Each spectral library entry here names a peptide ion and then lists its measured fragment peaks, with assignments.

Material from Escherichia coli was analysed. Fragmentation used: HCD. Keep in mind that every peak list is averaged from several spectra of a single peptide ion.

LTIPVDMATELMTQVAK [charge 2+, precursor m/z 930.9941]
129.103   177 [y1-H2O+],
130.087   71 [y1-NH3+],
142.123   45,
147.113   148 [y1+],
169.134   879,
175.119   66,
183.150   64 [internal IP-CO],
187.145   213 [a2+],
197.129   860 [b2-H2O+],
200.140   64 [y2-H2O+],
201.124   52 [y2-NH3+],
211.145   96 [internal IP],
215.140   504 [b2+],
218.151   223 [y2+],
228.134   56 [internal QV],
230.114   79 [internal TQ],
243.134   70 [internal EL],
296.161   44,
310.213   405 [b3-H2O+],
312.156   999 [internal PVD],
317.219   136 [y3+],
318.112   44 [internal DMA],
329.183   69 [internal TQV],
367.198   74,
383.193   46,
415.206   114,
425.237   49 [internal IPVD],
428.253   43 [y4-NH3+],
443.197   253 [internal PVDM],
445.278   122 [y4+],
486.239   82,
514.234   264 [internal PVDMA],
546.329   277 [y5+],
556.282   43,
597.271   96,
615.282   83 [internal PVDMAT],
639.317   59,
661.285   58,
677.369   293 [y6+],
710.358   63,
726.312   79,
744.324   147,
758.385   177 [y14-H2O++],
767.388   481 [y14++],
790.452   318 [y7+],
823.931   120 [y15++],
839.399   67,
858.412   70,
919.494   282 [y8+],
988.450   96,
1020.542   679 [y9+],
1071.490   67,
1073.567   56 [y10-H2O+],
1089.500   58,
1091.579   554 [y10+],
1199.547   54,
1217.562   83,
1222.621   313 [y11+],
1316.626   79,
1319.638   62 [y12-H2O+],
1337.649   760 [y12+],
1436.717   200 [y13+],
1515.761   56 [y14-H2O+],
1533.772   914 [y14+]
Confidence: 0.99

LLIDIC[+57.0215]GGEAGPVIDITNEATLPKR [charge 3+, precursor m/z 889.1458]
197.128   60 [internal PV],
199.180   698 [a2+],
201.087   50 [internal EA],
201.123   120,
218.059   50 [internal C[+57.0215]G],
227.175   999 [b2+],
254.150   59 [internal GPV],
274.122   71 [internal IC[+57.0215]],
275.080   62 [internal C[+57.0215]GG],
295.237   71,
325.186   51 [internal AGPV],
340.259   114 [b3+],
343.203   73,
389.145   79 [internal DIC[+57.0215]],
400.266   634 [y3+],
404.122   128 [internal C[+57.0215]GGE],
425.239   91 [internal PVID],
427.293   82 [a4+],
455.286   746 [b4+],
475.158   106,
482.261   65,
502.231   89 [internal IDIC[+57.0215]],
513.351   144 [y4+],
532.181   76,
540.375   129 [a5+],
568.273   51,
568.370   122 [b5+],
614.398   161 [y5+],
615.316   105,
632.232   54,
681.356   54,
685.436   235 [y6+],
685.884   72 [y12++],
703.266   61,
728.291   85,
783.945   203 [y14++],
812.455   280 [y15++],
814.481   144 [y7+],
847.974   211 [y16++],
912.495   77 [y17++],
928.521   252 [y8+],
941.005   138 [y18++],
961.008   52 [y19-NH3++],
969.516   413 [y19++],
971.486   76 [b9+],
973.544   193,
1012.550   58,
1029.567   495 [y9+],
1030.570   532 [y9+ 13C],
1040.533   77 [y20-H2O++],
1041.023   127 [y20-NH3++],
1049.533   593 [y20++],
1099.543   117 [b11+],
1106.073   155 [y21++],
1142.651   269 [y10+],
1163.587   248 [y22++],
1193.632   107,
1220.133   104 [y23++],
1240.654   63 [y11-NH3+],
1257.678   613 [y11+],
1370.763   339 [y12+],
1566.881   285 [y14+],
1623.904   289 [y15+],
1694.945   127 [y16+]
Confidence: 0.99

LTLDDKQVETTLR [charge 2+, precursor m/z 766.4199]
101.071   589 [imm(Q)],
110.072   67,
129.066   44,
129.102   343,
130.086   46,
142.123   48,
147.113   135,
175.119   347 [y1+],
183.113   55,
187.144   245 [a2+],
191.851   74,
197.128   190 [b2-H2O+],
201.123   152,
215.139   321 [b2+],
216.097   77,
218.150   110,
226.118   81,
228.134   45 [internal QV],
242.150   99,
244.093   385,
244.129   70 [internal DK],
285.118   81,
288.202   46 [y2+],
310.212   110 [b3-H2O+],
315.166   77,
329.182   141,
339.165   60 [internal QVE-H2O],
344.145   72 [internal LDD],
357.175   999 [internal QVE],
373.208   272,
384.188   45,
389.250   64 [y3+],
443.251   77 [b4+],
445.194   54 [internal TLDD],
469.276   152,
486.298   73,
487.785   77 [y8++],
490.297   173 [y4+],
529.308   77,
545.298   129 [y9++],
558.279   78 [b5+],
602.810   140 [y10++],
619.342   238 [y5+],
659.353   315 [y11++],
686.373   47 [b6+],
709.877   275 [y12++],
715.365   46,
718.409   369 [y6+],
757.413   189 [parent-H2O++],
757.913   231 [parent-NH3++],
814.430   74 [b7+],
828.455   78 [y7-H2O+],
829.435   103 [y7-NH3+],
846.467   487 [y7+],
881.403   58,
943.485   48,
962.450   50,
974.564   205 [y8+],
1063.544   576,
1068.556   66,
1089.590   204 [y9+],
1132.555   140,
1204.614   276 [y10+],
1317.700   156 [y11+]
Confidence: 0.99

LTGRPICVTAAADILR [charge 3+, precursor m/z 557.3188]
120.081   354,
129.102   447,
136.076   149,
143.118   638,
147.113   158,
171.113   339,
171.149   149,
175.119   447 [y1+],
187.144   165 [a2+],
197.129   169 [b2-H2O+],
201.123   410,
207.113   999,
215.139   338 [b2+],
226.119   162,
226.155   146,
229.118   245,
235.108   133,
244.165   904 [a3+],
300.155   131 [internal ADI],
359.241   151,
360.192   403,
393.224   156,
401.287   309 [y3+],
462.260   141 [b9-H2O++],
487.299   129,
488.285   176,
509.236   234,
512.781   135,
516.314   241 [y4+],
539.780   158,
572.316   135,
574.330   261,
587.352   432 [y5+],
595.282   243,
597.853   137,
622.320   409,
627.355   134,
657.389   120,
658.388   612 [y6+],
666.371   139,
674.347   224,
685.395   161,
690.399   207,
703.381   166,
709.374   150,
726.324   318,
728.407   182 [y14++],
729.425   411 [y7+],
741.408   232 [b7+],
778.933   190 [y15++],
786.438   121,
810.432   126,
812.480   195 [a8+],
816.455   126,
821.420   323,
825.391   196,
830.469   241 [y8+],
840.475   185 [b8+],
846.445   281,
923.516   205 [b9-H2O+],
950.461   377,
959.529   200,
1078.555   133,
1088.573   377
Confidence: 0.99

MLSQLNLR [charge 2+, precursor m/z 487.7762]
70.066   206,
72.081   361,
74.061   31,
84.045   79 [imm(Q-NH3)],
84.081   190,
86.097   465 [imm(L/I)],
87.056   51 [imm(N)],
88.040   73,
101.071   41 [imm(Q)],
102.055   92,
104.053   410 [imm(M)],
110.072   226,
120.081   97,
127.087   44,
129.102   219,
130.065   50,
130.086   172,
136.076   60,
141.102   64,
143.118   31,
147.113   245,
159.092   54,
166.061   43,
169.097   70,
172.115   317,
175.119   185 [y1+],
186.124   348,
189.087   42,
201.123   48,
214.118   69,
215.139   36,
216.098   69,
217.137   999 [a2+],
221.103   158,
225.098   78,
240.134   31,
243.134   40,
245.132   160 [b2+],
246.181   48,
249.098   327,
250.082   30,
256.144   41,
258.145   74,
262.151   30,
267.108   179,
276.155   65,
284.139   74,
288.203   31 [y2+],
312.177   67,
396.167   56,
402.246   88 [y3+],
413.182   45,
414.178   89,
422.712   45,
462.235   40,
515.330   149 [y4+],
559.287   87,
560.291   122,
643.388   93 [y5+],
706.356   35,
707.359   73,
730.420   571 [y6+],
761.403   80,
843.505   80 [y7+]
Confidence: 0.99